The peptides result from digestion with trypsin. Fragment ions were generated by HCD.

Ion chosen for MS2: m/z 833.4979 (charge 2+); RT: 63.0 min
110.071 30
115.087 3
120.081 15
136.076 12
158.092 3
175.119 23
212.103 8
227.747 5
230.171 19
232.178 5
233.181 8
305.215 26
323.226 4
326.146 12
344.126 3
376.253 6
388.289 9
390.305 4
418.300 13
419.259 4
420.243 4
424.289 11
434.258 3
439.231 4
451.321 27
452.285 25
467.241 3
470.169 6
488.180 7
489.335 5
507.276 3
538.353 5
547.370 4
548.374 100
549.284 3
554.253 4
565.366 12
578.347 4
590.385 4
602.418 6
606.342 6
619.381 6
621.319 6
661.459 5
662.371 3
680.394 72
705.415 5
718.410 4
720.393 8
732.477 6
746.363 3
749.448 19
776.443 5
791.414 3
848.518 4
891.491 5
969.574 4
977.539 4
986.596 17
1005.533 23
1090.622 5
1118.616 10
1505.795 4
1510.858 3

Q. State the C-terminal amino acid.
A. K (lysine).

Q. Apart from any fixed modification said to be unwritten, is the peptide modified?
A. Modified: yes (a TMTpro tag on the N-terminus and a TMTpro tag on K9).

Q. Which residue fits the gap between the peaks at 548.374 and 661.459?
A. Gap 113.085: leucine or isoleucine (L/I), residue mass 113.084.

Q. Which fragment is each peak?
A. y1+ at 451.32; y2+ at 548.37; y3+ at 661.46; y6+ at 986.60; b1+ at 452.29; b2+ at 565.37; b3+ at 680.39; b5+ at 891.49; b6+ at 1005.53; b7+ at 1118.62; y6-NH3+ at 969.57; a1+ at 424.29; a6+ at 977.54; a7+ at 1090.62; int. PN at 212.10; int. PNN at 326.15; int. PNNI at 439.23; imm F at 120.08; intact tag at 305.22

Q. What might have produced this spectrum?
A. [TMTpro]-FLDPNNIPK[TMTpro]
Assignment confidence: 0.99
Other possibilities: none in contention

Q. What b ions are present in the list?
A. b1, b2, b3, b5, b6 and b7.

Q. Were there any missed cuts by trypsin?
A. There are none.